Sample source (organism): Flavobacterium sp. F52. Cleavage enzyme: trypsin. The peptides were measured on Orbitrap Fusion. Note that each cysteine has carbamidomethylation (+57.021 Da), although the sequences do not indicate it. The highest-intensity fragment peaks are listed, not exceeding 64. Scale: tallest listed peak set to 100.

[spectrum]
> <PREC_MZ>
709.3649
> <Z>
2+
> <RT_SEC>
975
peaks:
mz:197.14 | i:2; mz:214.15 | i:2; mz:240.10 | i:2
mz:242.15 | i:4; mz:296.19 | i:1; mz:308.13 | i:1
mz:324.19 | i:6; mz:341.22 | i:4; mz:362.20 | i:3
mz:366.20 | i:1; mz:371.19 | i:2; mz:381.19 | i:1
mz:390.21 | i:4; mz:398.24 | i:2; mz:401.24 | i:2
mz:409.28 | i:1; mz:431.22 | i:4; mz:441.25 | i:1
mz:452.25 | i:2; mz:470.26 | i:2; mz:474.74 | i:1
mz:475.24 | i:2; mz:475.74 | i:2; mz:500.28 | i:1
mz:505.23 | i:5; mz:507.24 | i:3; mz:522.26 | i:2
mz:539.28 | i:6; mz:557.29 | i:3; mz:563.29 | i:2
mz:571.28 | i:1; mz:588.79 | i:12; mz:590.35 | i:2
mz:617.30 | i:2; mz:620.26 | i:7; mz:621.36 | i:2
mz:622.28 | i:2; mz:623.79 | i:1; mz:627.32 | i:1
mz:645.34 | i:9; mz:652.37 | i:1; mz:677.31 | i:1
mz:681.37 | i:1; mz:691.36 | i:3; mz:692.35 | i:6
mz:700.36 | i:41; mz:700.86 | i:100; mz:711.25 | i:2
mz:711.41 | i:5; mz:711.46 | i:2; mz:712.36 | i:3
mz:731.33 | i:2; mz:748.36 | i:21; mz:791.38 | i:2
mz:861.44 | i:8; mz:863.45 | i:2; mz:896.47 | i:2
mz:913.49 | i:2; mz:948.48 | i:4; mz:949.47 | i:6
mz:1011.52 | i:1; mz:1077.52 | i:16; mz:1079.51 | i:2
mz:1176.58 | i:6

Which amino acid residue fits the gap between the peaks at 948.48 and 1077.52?
Observed 129.04, residue mass 129.04, matched to glutamate (E).

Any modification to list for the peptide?
No reportable modification.

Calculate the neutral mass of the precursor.
1416.715 Da. Working: subtract the proton mass 1.00728 from the m/z, then multiply by 2.

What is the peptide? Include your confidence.
QLVESIKDDSQR
How sure: confident, 99%

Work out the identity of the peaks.
700.86 is p-NH3++, 700.36 is p-H2O++, 748.36 is y6+, 1077.52 is y9+, 588.79 is y10++, 645.34 is y11++, 861.44 is y7+, 620.26 is y5+, 324.19 is b3-NH3+, 539.28 is b5-H2O+, 1176.58 is y10+, 505.23 is y4+, 431.22 is y7++, 948.48 is y8+, 390.21 is y3+, 341.22 is b3+, 242.15 is b2+, 557.29 is b5+, 452.25 is b4-H2O+, 470.26 is b4+, 731.33 is y6-NH3+, 913.49 is b8+, 214.15 is a2+, 896.47 is b8-NH3+, 474.74 is y8++, 652.37 is b6-H2O+

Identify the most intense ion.
What appears at m/z 700.86 is p-NH3++, namely the whole peptide after loss of ammonia.

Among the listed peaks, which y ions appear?
y3, y4, y5, y6, y7, y8, y9, y10 and y11.

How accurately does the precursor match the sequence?
The theoretical value, m/z 709.3677, yields a relative error of -4.0 ppm.

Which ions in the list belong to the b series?
b2, b3, b4, b5 and b8.